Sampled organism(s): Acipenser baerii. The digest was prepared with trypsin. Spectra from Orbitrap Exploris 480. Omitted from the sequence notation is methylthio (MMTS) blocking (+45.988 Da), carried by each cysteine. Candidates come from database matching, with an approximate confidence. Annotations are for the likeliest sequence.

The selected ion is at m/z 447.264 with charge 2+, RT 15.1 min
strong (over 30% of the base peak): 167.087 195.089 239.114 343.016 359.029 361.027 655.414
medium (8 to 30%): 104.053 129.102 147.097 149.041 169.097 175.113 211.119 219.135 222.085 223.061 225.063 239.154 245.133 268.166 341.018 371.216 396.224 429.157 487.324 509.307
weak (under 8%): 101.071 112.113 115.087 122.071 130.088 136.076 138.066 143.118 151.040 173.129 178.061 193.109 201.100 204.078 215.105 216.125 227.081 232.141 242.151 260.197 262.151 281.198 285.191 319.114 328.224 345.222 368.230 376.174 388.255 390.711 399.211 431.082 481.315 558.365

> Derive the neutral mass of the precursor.
Neutral mass: 892.513 Da; formula: (m/z − 1.00728) × 2.

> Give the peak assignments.
y2 at 260.20, y3 at 388.26, y4 at 487.32, y5 at 558.37, y6 at 655.41, b2 at 239.11, y1-18 at 129.10, y1-17 at 130.09, a2 at 211.12, int. PAV at 268.17, int. PAVQ at 396.22, int. PAVQL at 509.31, Imm-Q at 101.07

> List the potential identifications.
THPAVQLK
Confidence in the match: very high

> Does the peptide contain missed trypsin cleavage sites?
None were missed.

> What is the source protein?
Vitellogenin-like (AOXY_G13922, A0AAD8G1Q3, Acipenser oxyrinchus), residues 1374 to 1381.

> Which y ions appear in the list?
y2, y3, y4, y5 and y6.